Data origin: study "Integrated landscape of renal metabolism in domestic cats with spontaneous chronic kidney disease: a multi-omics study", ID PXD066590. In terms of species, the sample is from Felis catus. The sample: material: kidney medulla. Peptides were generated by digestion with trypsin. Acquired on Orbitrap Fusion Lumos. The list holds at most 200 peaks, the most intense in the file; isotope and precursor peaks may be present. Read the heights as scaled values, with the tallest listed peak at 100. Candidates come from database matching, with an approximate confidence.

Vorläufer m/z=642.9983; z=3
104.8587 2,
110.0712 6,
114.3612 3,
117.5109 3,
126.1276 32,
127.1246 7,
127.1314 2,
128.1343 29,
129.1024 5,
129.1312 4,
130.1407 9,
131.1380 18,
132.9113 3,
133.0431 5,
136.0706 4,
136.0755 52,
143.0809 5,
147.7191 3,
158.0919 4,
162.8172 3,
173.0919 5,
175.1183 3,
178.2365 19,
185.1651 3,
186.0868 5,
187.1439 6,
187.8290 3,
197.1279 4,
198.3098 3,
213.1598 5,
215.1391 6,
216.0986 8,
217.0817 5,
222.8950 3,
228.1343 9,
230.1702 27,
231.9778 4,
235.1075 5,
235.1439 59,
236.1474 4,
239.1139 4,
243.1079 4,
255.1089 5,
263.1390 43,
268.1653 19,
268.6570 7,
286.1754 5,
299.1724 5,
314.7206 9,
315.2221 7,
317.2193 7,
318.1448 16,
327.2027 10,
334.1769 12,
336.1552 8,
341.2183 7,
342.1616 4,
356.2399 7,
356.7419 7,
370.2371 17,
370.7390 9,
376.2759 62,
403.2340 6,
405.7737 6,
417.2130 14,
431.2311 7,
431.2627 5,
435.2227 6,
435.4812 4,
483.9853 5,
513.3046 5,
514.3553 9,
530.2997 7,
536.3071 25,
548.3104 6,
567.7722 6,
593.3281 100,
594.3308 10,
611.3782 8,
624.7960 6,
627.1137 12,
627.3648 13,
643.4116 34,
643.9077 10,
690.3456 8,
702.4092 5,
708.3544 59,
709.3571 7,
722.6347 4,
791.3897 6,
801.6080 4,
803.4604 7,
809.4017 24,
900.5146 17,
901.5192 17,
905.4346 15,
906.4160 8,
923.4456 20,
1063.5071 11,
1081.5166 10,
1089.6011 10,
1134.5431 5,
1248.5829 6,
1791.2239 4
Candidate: VYATILNAGTNTDGC(cam)K(tmt)
ID confidence: 0.99
Theoretical neutral mass: 1925.9720 Da
Bonds covered: 11 of 15
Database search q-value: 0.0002
From protein: Fatty acid synthase (FASN, A0ABI7YDG3)
Protein positions: 395-410
Species: Felis catus
Measured neutral mass: 1925.973 Da
Order taken from the database: V1-Y2, L6-A8, G9-T10
Peak identities: 126.1276 = reporter ion; 127.1246 = reporter ion; 127.1314 = reporter ion; 128.1343 = reporter ion; 129.1312 = reporter ion; 130.1407 = reporter ion; 131.1380 = reporter ion; 133.0431 = immonium C(cam); 136.0755 = immonium Y; 158.0919 = NA-CO internal; 173.0919 = AT internal; 186.0868 = NA internal; 187.1439 = TI-CO internal; 197.1279 = TI-H2O internal; 215.1391 = TI internal; 216.0986 = TN internal; 217.0817 = TD internal; 228.1343 = LN internal; 230.1702 = tag ion; 235.1075 = YA internal; 235.1439 = a2; 236.1474 = a2 13C; 243.1079 = NAG internal; 263.1390 = b2; 268.1653 = ATI-H2O internal; 268.6570 = y2++; 286.1754 = ATI internal; 299.1724 = LNA internal; 318.1448 = YAT-H2O internal; 334.1769 = b3; 336.1552 = YAT internal; 341.2183 = ILN internal; 376.2759 = y1; 417.2130 = b4-H2O; 435.2227 = b4; 530.2997 = b5-H2O; 536.3071 = y2; 548.3104 = b5; 567.7722 = y9-H2O++; 593.3281 = y3; 594.3308 = y3 13C; 624.7960 = y10-H2O++; 690.3456 = y11++; 708.3544 = y4; 709.3571 = y4 13C; 791.3897 = y5-H2O; 809.4017 = y5; 905.4346 = y6-H2O; 906.4160 = y6-NH3; 923.4456 = y6; 1063.5071 = y8-H2O; 1081.5166 = y8; 1134.5431 = y9-H2O; 1248.5829 = y10-H2O